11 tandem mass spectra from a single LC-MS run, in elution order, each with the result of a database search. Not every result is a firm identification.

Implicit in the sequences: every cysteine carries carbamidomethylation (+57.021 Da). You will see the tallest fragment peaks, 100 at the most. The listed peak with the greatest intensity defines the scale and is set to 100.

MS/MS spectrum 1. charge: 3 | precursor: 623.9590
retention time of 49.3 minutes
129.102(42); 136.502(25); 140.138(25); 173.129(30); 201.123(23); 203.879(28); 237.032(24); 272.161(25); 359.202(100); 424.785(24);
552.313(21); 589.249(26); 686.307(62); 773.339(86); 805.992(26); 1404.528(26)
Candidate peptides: {"SGKYDLDFK[Acetyl]SPDDPSR with an M+1 precursor": "low", "SGK[Acetyl]YDLDFKSPDDPSR with an M+1 precursor": "very low"}
Organism: Homo sapiens
What each peak is for the leading candidate: y3 = 359.202, y5 = 589.249, y6 = 686.307, y7 = 773.339

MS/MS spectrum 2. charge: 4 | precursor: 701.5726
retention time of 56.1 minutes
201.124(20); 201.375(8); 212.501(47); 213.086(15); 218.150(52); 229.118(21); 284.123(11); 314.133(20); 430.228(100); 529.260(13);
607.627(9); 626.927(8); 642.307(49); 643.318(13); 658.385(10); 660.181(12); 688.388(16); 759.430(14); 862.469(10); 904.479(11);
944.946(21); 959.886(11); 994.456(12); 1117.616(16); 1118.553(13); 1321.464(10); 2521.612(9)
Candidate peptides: {"IDDPTDSK[Acetyl]PEDWDKPEHIPDPDAK with an M+1 precursor": "high", "IDDPTDSKPEDWDK[Acetyl]PEHIPDPDAK with an M+1 precursor": "very low"}
Organism: Homo sapiens; Stretches of unproven order: I1-D2, D3-K8, P9-K14, P15-I18, P19-D20, P21-D22, A23-K24
What each peak is for the leading candidate: a2 = 201.124, internal-DP = 213.086, y2 = 218.150, b2 = 229.118, internal-PDA = 284.123, internal-DPT = 314.133, y4 = 430.228, y6 = 642.307, y16++ = 944.946, b9-NH3 = 994.456, y10 = 1118.553

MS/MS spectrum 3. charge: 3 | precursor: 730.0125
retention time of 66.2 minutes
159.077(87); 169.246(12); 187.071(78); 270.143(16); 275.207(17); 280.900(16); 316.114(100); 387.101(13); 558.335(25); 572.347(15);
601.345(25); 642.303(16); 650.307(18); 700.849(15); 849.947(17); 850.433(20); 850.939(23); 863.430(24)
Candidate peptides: {"DAEMPATEK[Acetyl]DLAEDAPWKK with an M+1 precursor": "low"}
What each peak is: a2 = 159.077, b2 = 187.071, internal-PAT = 270.143, y2 = 275.207, b3 = 316.114, y4 = 558.335

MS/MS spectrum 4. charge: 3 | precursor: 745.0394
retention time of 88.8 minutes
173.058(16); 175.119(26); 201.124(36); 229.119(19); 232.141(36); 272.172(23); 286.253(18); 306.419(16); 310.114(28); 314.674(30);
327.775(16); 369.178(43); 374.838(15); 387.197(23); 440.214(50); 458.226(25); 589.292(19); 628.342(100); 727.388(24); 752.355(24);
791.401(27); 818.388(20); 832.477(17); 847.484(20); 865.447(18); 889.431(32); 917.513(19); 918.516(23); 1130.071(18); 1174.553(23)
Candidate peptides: {"DGHFTLFAPTNEAFEK[Acetyl]LPR with an M+1 precursor": "low", "DGHFTLFAPTN[Deamidated]EAFEK[Acetyl]LPR": "very low"}
What each peak is for the leading candidate: b2 = 173.058, y1 = 175.119, y2 = 272.172, b3 = 310.114, b7 = 818.388, b8 = 889.431

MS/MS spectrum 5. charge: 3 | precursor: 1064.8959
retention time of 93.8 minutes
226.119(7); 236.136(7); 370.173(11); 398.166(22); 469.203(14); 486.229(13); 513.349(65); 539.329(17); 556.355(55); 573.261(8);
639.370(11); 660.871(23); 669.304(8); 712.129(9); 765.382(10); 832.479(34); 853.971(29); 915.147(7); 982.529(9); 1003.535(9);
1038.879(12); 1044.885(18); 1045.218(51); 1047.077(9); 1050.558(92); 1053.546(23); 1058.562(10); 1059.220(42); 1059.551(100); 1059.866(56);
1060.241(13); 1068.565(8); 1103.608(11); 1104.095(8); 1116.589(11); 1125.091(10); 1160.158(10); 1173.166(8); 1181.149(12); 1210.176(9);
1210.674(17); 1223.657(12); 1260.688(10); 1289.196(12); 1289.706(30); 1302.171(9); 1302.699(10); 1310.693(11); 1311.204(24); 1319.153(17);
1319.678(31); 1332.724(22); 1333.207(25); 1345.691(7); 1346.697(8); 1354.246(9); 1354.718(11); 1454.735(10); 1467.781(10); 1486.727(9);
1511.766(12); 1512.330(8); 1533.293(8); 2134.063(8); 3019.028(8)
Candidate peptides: {"KDGNASGTTLLEALDCILPPTRPTDK[Carbamyl]PLR": "very low"}
What each peak is: b2-H2O = 226.119, b4-NH3 = 398.166, b5-NH3 = 469.203, b5 = 486.229, y4-NH3 = 539.329, y4 = 556.355, b6 = 573.261, y11++ = 660.871, y14++ = 853.971, y17++ = 1003.535, b11 = 1058.562, p-NH3+++ = 1059.220, y18-NH3++ = 1059.551, y20++ = 1181.149, y23-NH3++ = 1302.171, y23++ = 1310.693, y23++ M+1 = 1311.204, b25++ = 1319.153, y24-NH3++ = 1345.691, y24++ = 1354.246, b15 = 1486.727

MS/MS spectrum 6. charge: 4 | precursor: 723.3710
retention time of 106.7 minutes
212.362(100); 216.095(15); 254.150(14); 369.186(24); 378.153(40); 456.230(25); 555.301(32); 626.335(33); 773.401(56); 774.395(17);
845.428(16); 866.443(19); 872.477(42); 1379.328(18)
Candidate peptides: {"NTFAEVTGLSPGVTYYFK[Acetyl]VFAVSHGR with an M+1 precursor": "low"}
What each peak is: b2 = 216.095, internal-PGV = 254.150, y4 = 456.230, y5 = 555.301, y6 = 626.335, y7 = 773.401, y8 = 872.477

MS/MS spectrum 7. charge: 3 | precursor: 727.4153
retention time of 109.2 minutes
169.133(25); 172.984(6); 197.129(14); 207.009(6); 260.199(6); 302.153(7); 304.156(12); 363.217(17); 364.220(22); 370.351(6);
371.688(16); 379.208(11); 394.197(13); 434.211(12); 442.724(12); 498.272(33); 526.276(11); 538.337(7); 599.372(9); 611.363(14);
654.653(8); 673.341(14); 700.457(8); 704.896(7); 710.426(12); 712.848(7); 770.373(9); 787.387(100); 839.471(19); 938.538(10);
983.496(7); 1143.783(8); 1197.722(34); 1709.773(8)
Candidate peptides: {"AGLHFFNPVPVMK[Acetyl]LVEVIK": "high"}
Organism: Homo sapiens; Stretches of unproven order: A1-H4, P10-K13, L14-V17, I18-K19
What each peak is: internal-PV-CO = 169.133, internal-PV = 197.129, y2 = 260.199, internal-MK[Acetyl] = 302.153, b4 = 379.208, b7++ = 394.197, b8-NH3++ = 434.211, b8++ = 442.724, internal-PVMK[Acetyl] = 498.272, b5 = 526.276, y10++ = 599.372, b6 = 673.341, y6 = 700.457, internal-PVMK[Acetyl]LV = 710.426, b7 = 787.387, b9 = 983.496, y10 = 1197.722

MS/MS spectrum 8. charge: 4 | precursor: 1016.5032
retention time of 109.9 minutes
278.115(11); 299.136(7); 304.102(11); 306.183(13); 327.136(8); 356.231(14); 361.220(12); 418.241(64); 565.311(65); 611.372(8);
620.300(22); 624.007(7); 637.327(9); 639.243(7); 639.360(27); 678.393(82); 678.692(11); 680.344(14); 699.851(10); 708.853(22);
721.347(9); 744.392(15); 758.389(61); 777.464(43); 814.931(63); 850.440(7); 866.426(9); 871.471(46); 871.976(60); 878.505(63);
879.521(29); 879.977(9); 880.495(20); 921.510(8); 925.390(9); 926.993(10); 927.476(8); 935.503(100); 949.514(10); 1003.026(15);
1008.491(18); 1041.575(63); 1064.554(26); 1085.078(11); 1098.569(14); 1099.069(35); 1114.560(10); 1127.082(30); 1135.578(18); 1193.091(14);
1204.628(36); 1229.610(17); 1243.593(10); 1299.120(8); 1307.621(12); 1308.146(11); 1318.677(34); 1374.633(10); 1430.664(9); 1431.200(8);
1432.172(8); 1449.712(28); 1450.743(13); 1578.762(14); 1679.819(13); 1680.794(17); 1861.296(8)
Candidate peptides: {"AK[Trimethyl]NPWPNVDAHSGVLLQYYGMTEMNYYTVLFGVSR": "high"}
Organism: Homo sapiens; Stretches of unproven order: A1-N3, P4-W5, P6-V8, H11-S12, V33-R35
What each peak is: internal-NY = 278.115, internal-YY-CO = 299.136, internal-YY = 327.136, b3 = 356.231, y3 = 361.220, y4 = 418.241, y5 = 565.311, b17+++ = 624.007, b5 = 639.360, y6 = 678.393, b12++ = 680.344, b13-H2O++ = 699.851, b13++ = 708.853, b14++ = 758.389, y7 = 777.464, b15++ = 814.931, b16++ = 871.471, b16++ M+1 = 871.976, y8 = 878.505, b17-NH3++ = 926.993, b17++ = 935.503, b8 = 949.514, y9 = 1041.575, b9 = 1064.554, b19++ = 1098.569, b19++ M+1 = 1099.069, b20++ = 1127.082, b10 = 1135.578, y10 = 1204.628, b23-NH3++ = 1299.120, b23++ = 1307.621, y11 = 1318.677, y12 = 1449.712, y13 = 1578.762, y14 = 1679.819

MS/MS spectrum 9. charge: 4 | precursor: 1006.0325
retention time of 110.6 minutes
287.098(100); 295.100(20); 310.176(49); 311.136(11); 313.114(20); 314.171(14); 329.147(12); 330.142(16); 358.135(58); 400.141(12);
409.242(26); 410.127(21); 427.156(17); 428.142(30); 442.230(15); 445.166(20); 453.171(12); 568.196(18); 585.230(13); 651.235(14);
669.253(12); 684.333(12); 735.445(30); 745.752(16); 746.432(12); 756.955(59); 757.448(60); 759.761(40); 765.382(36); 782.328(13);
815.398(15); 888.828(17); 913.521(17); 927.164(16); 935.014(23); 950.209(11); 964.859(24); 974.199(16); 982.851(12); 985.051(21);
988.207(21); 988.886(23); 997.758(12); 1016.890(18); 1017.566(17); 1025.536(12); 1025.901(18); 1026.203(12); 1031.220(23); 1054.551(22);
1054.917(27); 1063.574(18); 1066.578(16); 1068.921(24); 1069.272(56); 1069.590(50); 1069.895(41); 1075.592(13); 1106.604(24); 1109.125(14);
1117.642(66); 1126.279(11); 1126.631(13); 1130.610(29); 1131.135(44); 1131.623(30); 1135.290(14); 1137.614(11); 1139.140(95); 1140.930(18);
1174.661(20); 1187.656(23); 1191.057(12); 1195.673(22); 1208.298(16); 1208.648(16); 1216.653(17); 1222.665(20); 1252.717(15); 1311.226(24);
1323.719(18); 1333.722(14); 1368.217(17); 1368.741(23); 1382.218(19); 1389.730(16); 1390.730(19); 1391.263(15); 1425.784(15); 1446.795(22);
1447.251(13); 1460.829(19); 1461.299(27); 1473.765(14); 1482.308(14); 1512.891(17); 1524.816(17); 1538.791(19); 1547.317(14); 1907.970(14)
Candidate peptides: not identified

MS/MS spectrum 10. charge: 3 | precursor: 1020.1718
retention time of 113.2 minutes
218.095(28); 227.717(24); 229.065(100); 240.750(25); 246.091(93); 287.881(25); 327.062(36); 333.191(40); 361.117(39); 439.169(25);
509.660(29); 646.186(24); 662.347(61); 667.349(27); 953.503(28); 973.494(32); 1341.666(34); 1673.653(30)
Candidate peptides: {"NMDPLNDNIATLLHQSSDK[Acetyl]FVSELWK with an M+1 precursor": "low"}
What each peak is: a2 = 218.095, b2-NH3 = 229.065, b2 = 246.091, y2 = 333.191, b3 = 361.117, y5 = 662.347

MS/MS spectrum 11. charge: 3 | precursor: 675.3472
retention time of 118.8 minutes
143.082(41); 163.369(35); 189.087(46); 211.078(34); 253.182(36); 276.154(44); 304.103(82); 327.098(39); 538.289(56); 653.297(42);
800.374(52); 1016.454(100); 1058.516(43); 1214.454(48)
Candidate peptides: {"STYLLAFIVSEFDYVEK": "high"}
Organism: Homo sapiens; Stretches of unproven order: S1-T2, Y3-V9, S10-E11, F12-D13, Y14-V15, E16-K17
What each peak is: b2 = 189.087, y2 = 276.154, y4 = 538.289, y6 = 800.374, y8 = 1016.454

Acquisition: Source organism: Homo sapiens. Urea lysis, reduction/alkylation, tryptic digestion, acetyl-lysine peptide immunoaffinity enrichment (PTMScan); label-free nanoLC C18 170 min gradient, Q Exactive HF positive-mode DDA top 10. Conditions of this sample: strain: SGBS; material: differentiating adipocytes (cells); treatment: adipogenic differentiation; extract: acetyl-lysine immunoaffinity enriched peptides. The peptides result from digestion with trypsin. Tandem mass spectra were obtained on Q Exactive HF.